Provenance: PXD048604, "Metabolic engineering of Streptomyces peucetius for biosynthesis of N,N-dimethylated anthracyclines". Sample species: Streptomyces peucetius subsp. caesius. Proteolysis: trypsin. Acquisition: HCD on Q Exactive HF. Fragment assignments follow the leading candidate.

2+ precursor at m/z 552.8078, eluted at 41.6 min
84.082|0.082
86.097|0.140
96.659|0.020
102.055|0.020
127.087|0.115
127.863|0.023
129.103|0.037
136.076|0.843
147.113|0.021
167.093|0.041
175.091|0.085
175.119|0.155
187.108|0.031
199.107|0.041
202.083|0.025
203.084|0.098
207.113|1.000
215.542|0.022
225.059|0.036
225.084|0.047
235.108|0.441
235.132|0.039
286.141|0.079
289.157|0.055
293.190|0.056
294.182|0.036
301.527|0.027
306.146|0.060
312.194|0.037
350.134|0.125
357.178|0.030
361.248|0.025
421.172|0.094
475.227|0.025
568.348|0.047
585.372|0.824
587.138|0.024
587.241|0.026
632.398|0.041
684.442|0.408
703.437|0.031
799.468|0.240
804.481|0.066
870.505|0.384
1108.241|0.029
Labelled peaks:
y(1)	175.12
y(5)	585.37
y(5)^2+	293.19
y(6)	684.44
y(7)	799.47
y(8)	870.51
b(2)	235.11
b(3)	306.15
b(4)	421.17
y(5)-NH3	568.35
a(2)	207.11
internal PT	199.11
internal ADV	286.14
internal PTL-H2O	294.18
internal PTL	312.19
internal YAD	350.13
Imm-L/I	86.10
Imm-Y	136.08
Possible sequences:
  AYADVPTLVR, near certain
Elemental formula: C50H81N13O15
Error: +3.2 ppm
Explained intensity: 82%
Backbone bonds with an ion: 5 of 9
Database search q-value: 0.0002
Source protein: S-adenosylmethionine synthase (sam1, Q05H72)
Protein positions: 61-70
Species: Streptomyces peucetius